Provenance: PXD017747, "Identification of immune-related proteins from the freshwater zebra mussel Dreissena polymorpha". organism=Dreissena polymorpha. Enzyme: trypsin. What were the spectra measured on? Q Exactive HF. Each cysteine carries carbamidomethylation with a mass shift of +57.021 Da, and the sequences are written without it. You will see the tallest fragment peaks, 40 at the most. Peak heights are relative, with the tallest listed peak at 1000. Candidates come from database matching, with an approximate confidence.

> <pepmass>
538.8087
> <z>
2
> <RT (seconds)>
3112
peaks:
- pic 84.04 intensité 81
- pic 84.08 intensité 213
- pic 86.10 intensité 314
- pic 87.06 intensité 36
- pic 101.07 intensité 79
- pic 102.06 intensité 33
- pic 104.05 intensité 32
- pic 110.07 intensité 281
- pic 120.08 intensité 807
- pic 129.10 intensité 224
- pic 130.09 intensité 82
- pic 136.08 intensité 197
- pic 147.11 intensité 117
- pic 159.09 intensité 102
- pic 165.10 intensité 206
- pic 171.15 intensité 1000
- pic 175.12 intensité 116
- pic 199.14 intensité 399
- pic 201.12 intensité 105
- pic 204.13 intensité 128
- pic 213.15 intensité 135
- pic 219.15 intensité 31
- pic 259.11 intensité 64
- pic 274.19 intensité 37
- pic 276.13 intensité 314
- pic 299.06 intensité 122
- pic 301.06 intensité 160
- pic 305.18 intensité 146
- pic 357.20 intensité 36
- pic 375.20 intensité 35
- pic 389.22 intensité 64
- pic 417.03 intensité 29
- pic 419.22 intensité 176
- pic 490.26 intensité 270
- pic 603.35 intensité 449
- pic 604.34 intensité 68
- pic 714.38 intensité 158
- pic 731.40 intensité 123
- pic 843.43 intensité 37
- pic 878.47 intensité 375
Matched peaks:
84.04,immonium Q-NH3
84.08,immonium K-NH3
86.10,immonium L/I
87.06,immonium N
101.07,immonium Q
120.08,immonium F
129.10,y1-H2O+
130.09,y1-NH3+
147.11,y1+
171.15,a2+
199.14,b2+
204.13,y2+
276.13,int(FQ)
305.18,y3+
357.20,y7-H2O++
375.20,int(VFQ)
389.22,int(FQL)
419.22,y4+
490.26,y5+
603.35,y6+
714.38,y7-NH3+
731.40,y7+
878.47,y8+
Putative IDs:
#1 VVFQLANTGK (0.99)
Mods: none
Formula: C49H81N13O14
Monoisotopic mass: 1075.6026 Da
Precursor error: +0.2 ppm
Bonds covered: 8 of 9
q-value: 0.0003
Organism: Dreissena polymorpha
Order taken from the database: none